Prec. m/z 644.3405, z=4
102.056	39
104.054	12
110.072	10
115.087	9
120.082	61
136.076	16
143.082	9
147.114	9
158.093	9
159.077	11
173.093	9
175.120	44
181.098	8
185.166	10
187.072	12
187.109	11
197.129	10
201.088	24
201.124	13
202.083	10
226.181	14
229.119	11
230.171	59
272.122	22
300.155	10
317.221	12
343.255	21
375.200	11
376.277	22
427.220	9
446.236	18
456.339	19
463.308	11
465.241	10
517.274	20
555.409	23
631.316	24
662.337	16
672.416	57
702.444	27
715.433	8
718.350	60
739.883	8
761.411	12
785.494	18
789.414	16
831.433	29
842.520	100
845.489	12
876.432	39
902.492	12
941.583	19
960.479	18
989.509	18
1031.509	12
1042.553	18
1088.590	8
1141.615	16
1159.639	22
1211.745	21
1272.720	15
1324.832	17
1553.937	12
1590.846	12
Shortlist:
- MNK(tmt)GELVSAIAAEAELSNAAAER (99%)
Modified residues: a TMT 6/10/11-plex tag on K3; Calculated monoisotopic mass: 2573.3322 Da; Matched intensity: 37%; Protein match: DNA-binding protein HU family (hupB3, Q0K1U9); Residues: 1-23; Species: Cupriavidus necator; Measured neutral mass: 2573.333 Da
Fragment matches:
imm(E) 102.056
imm(M) 104.054
y1-NH3 158.093
y1 175.120
whole tag 230.171
AAE internal 272.122
GEL internal 300.155
y3 375.200
y4 446.236
y5 517.274
y6 631.316
y7 718.350
b5 789.414
y8 831.433
b6 902.492
y9 960.479
y10 1031.509
b8 1088.590
b9-H2O 1141.615
b9 1159.639
b10 1272.720

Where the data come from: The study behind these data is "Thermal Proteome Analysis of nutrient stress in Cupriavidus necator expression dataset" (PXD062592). The sample derives from Cupriavidus necator H16. The sample was digested using trypsin. Tandem mass spectra were obtained on Q Exactive. Where isotope peaks gave a fragment's charge, it was converted to its singly charged m/z.